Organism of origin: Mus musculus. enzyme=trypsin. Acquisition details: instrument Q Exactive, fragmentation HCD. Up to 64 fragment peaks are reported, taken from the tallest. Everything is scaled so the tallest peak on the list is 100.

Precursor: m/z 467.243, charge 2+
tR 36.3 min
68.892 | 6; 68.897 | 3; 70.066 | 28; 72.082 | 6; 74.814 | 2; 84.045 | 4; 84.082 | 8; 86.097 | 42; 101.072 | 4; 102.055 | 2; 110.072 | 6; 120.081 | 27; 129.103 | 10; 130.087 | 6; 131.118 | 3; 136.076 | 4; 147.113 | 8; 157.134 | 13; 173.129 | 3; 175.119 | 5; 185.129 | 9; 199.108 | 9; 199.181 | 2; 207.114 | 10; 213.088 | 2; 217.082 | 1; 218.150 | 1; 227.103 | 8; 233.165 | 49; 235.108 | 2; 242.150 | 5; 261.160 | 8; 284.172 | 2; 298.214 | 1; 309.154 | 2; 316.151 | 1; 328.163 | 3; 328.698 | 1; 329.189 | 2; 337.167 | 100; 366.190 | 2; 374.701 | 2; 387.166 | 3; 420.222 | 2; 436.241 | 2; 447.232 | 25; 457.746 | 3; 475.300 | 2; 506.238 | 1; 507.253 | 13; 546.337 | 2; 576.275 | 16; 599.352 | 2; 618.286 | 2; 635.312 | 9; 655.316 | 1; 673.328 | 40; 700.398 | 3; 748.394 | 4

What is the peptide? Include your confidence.
FIPEGSQR
Match confidence: 95%

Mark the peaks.
immonium P = 70.066, immonium E-18 = 84.045, immonium L/I = 86.097, immonium Q = 101.072, immonium E = 102.055, immonium F = 120.081, y1 = 175.119, int PE-28 = 199.108, int PE = 227.103, a2 = 233.165, b2 = 261.160, y6-18(2+) = 328.163, y6(2+) = 337.167, y4 = 447.232, y5 = 576.275, y6-18 = 655.316, y6 = 673.328
Likely also present: ALLQSSASR/2 at m/z 466.76, with b2 = 185.129, b3 = 298.214, y4 = 420.222, y5 = 507.253, y6 = 635.312, y7 = 748.394